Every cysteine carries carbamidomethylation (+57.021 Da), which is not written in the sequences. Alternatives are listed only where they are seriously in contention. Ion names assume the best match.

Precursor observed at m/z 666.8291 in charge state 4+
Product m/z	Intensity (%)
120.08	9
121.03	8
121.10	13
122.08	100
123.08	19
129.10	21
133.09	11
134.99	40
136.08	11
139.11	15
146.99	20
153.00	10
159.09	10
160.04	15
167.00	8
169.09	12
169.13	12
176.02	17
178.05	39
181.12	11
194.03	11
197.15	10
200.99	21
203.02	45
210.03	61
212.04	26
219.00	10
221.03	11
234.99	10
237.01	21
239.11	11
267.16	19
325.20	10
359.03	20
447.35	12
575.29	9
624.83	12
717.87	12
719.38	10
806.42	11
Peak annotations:
y4^2+ 267.16
y5 +W 719.38
y6 +S 806.42
b2 +TH 239.11
immonium Y 136.08
immonium W 159.09
Plausible peptides:
  THSDLKVGEYSDLEVNASWTKER	60%
  something else	40%
Observed mass: 2663.287 Da

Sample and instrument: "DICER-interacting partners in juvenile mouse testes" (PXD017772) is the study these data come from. Source species: Mus musculus. Enzyme used for proteolysis: trypsin. Acquisition: HCD on Q Exactive HF-X.